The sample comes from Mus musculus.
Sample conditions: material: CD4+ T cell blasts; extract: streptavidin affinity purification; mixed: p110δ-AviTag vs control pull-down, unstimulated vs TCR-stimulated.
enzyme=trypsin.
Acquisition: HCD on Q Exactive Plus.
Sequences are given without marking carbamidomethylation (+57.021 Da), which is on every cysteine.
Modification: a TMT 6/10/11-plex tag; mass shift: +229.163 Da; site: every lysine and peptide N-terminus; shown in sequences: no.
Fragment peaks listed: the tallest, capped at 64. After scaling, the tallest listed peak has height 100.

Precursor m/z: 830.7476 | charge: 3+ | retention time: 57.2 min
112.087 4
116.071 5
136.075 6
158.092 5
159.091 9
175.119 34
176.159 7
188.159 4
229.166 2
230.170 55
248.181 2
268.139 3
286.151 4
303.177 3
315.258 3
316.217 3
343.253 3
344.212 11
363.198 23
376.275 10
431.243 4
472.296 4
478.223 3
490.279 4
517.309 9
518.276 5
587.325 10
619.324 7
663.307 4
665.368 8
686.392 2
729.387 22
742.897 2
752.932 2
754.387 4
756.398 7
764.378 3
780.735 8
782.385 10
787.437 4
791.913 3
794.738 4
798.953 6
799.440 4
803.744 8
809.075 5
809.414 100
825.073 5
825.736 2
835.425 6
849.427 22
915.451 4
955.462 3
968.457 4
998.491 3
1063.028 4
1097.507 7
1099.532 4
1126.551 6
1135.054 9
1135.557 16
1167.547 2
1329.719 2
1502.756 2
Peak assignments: {"parent-CH4SO+++": 809.41, "tag ion": 230.17, "y1": 175.12, "y6-CH4SO": 729.39, "b11++": 849.43, "b1": 344.21, "b5": 782.39, "y4": 517.31, "Imm-W": 159.09, "b7": 1097.51, "b9++": 756.40, "b4": 619.32, "Imm-Y": 136.08, "parent-NH3+++": 825.07, "b3": 518.28, "y1-NH3": 158.09, "a5": 754.39, "b6": 968.46, "y2-NH3": 286.15, "y8-CH4SO": 915.45, "b2": 431.24, "a3": 490.28, "Imm-R-NH3": 112.09, "b10++": 791.91, "a1": 316.22, "b5-H2O": 764.38, "y2": 303.18}
Putative IDs:
1. NSSTYWEGKADM[+15.9949]ETLQR (0.99)
Elemental formula: C101[13C]8H170N26[15N]2O36S
Calculated mass: 2489.2262 Da
Error: -2.1 ppm
Explained intensity: 64%
Bond coverage: 13 of 16
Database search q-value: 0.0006
Measured neutral mass: 2489.221 Da